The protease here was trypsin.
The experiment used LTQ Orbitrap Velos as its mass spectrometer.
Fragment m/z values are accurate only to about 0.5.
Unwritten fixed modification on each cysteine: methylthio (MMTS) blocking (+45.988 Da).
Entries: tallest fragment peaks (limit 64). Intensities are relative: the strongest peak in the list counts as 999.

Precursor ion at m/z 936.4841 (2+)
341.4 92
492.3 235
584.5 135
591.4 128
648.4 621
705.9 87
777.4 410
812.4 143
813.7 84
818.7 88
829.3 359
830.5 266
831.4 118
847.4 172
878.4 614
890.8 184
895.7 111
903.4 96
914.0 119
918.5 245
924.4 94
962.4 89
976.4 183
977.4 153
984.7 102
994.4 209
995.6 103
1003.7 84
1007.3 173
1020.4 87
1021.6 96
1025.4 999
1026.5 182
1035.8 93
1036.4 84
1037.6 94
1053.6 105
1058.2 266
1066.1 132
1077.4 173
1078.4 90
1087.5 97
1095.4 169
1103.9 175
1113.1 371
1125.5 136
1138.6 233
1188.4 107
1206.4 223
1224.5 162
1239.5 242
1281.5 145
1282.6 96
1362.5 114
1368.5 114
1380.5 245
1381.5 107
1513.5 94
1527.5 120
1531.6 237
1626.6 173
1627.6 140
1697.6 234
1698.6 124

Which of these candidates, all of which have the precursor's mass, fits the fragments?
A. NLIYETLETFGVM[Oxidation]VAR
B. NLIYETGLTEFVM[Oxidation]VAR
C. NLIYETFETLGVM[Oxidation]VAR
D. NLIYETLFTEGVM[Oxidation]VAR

D.

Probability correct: 99%
What each peak is: y(9) (1025.4); y(6) (648.4); y(8) (878.4); y(7) (777.4); b(7)-H2O (829.3); b(12) (1380.5); y(11) (1239.5); y(13) (1531.6); y(4) (492.3); b(15) (1697.6); y(10) (1138.6); b(10)-H2O (1206.4); b(8) (994.4); b(8)-H2O (976.4); y(9) iso1 (1026.5); b(9)-H2O (1077.4); b(14) (1626.6); y(9)-H2O (1007.3); b(7) (847.4); b(9) (1095.4); b(10) (1224.5); b(11) (1281.5); b(14) iso1 (1627.6); y(5) (591.4); b(15) iso1 (1698.6); b(13) (1527.5); b(12)-H2O (1362.5); y(12) (1368.5); b(12) iso1 (1381.5); b(11) iso1 (1282.6); b(9)-H2O iso1 (1078.4)